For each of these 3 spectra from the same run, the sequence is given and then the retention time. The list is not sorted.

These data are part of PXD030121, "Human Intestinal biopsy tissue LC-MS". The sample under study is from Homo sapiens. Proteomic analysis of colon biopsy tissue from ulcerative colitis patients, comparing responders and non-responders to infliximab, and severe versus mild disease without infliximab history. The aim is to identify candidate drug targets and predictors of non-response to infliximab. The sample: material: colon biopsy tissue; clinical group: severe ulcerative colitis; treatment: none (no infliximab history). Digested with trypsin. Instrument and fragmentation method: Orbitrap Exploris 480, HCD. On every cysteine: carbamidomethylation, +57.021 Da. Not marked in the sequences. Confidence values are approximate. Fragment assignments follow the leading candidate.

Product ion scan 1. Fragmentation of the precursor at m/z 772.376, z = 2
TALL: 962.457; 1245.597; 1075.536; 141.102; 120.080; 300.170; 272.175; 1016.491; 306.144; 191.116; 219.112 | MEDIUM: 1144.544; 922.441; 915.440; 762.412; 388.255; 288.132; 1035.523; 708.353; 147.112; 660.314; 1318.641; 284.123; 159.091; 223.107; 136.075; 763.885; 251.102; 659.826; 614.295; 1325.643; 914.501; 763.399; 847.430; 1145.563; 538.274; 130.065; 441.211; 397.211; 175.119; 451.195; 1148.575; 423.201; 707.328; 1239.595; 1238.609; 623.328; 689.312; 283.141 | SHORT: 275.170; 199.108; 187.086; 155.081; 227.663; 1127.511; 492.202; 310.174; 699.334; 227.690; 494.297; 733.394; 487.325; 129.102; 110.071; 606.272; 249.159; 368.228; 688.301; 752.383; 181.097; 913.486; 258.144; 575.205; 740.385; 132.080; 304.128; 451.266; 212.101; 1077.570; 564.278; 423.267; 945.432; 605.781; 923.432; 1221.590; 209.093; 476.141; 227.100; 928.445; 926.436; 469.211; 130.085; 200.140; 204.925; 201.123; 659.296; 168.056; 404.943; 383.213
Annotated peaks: [(120.080, "imm(F)"), (129.102, "y1-H2O"), (130.085, "y1-NH3"), (136.075, "imm(Y)"), (147.112, "y1"), (191.116, "a2"), (219.112, "b2"), (258.144, "y2-NH3"), (275.170, "y2"), (288.132, "b3-H2O"), (306.144, "b3"), (388.255, "y3"), (441.211, "a4"), (451.195, "b4-H2O"), (469.211, "b4"), (476.141, "int(N(deam)NDM)"), (487.325, "y4"), (538.274, "y9^2"), (564.278, "b5-H2O"), (733.394, "y6"), (847.430, "y7"), (945.432, "y8-NH3"), (962.457, "y8"), (1075.536, "y9"), (1221.590, "y10-NH3"), (1238.609, "y10"), (1325.643, "y11")]
Suggested sequence: FASYIN(deam)NDMVLQK
Confidence in the match: 95%
Alternatives: nothing close
Elution time: 52.5 minutes

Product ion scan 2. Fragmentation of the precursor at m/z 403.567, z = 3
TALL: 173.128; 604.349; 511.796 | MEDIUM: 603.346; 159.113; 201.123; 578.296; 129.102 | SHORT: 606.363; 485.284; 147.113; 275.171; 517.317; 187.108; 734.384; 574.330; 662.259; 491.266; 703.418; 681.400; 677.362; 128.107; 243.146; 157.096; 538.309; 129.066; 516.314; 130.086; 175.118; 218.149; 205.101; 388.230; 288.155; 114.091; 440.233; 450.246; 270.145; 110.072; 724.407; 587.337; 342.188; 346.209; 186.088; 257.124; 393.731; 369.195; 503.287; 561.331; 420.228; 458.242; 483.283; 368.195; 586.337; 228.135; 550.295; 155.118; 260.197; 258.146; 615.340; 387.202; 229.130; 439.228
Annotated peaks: [(159.113, "a2"), (175.118, "y1"), (187.108, "b2"), (243.146, "y5^2"), (342.188, "int(GQR)"), (388.230, "y4"), (483.283, "y9^2"), (485.284, "y5"), (503.287, "y10-NH3^2"), (511.796, "y10^2"), (561.331, "y11^2"), (681.400, "y7"), (724.407, "b7")]
Suggested sequence: SVGQRPVPGVGR
Confidence in the match: 99%
Alternatives: nothing close
Elution time: 11.5 minutes

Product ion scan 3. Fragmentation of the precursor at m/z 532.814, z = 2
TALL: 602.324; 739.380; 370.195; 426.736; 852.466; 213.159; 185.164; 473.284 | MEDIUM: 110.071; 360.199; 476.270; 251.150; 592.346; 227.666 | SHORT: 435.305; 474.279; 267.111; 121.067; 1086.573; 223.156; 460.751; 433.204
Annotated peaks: [(110.071, "imm(H)"), (185.164, "a2"), (213.159, "b2"), (223.156, "int(LH-CO)"), (251.150, "int(LH)"), (360.199, "y4"), (370.195, "y7^2"), (426.736, "y8^2"), (473.284, "y5"), (476.270, "y9^2"), (592.346, "b5"), (602.324, "y6"), (739.380, "y7"), (852.466, "y8")]
Suggested sequence: LVLHELGAGR
Confidence in the match: 99%
Alternatives: nothing close
Elution time: 81.8 minutes